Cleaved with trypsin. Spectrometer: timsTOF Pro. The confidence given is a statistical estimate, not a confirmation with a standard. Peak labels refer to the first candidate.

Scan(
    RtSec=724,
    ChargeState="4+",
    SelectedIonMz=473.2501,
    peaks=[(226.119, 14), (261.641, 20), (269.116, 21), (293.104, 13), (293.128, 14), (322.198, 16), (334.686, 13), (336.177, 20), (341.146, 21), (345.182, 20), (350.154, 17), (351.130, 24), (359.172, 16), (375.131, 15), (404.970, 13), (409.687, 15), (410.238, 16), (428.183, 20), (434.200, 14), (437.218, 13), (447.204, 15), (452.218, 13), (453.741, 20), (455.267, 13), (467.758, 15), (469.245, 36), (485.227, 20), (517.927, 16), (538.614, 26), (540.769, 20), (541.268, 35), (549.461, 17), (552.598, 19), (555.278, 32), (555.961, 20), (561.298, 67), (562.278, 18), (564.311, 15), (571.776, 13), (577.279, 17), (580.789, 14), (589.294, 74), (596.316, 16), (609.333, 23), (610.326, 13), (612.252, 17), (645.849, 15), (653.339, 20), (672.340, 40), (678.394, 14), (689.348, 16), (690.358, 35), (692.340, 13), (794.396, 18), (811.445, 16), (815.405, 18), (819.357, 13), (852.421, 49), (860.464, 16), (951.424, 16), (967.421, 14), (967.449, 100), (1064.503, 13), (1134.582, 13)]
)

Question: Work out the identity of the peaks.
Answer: 561.298 y4, 345.182 y5++, 852.421 y6, 967.449 y7, 540.769 y8++, 589.294 y9++, 653.339 y10++, 336.177 y5-H2O++, 580.789 y9-NH3++

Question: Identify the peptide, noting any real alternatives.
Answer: NIDNKKPIDYQEKER, probability 0.99

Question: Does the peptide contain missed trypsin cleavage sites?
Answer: Missed cleavage count: 2; located after K5 and K13.

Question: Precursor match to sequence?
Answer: By calculation the m/z is 473.2483, which means an error of +3.7 ppm.

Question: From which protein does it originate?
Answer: Putative MetA-pathway of phenol degradation (SAMN05444388_105168, A0A1M5NYD2), residues 312 to 326.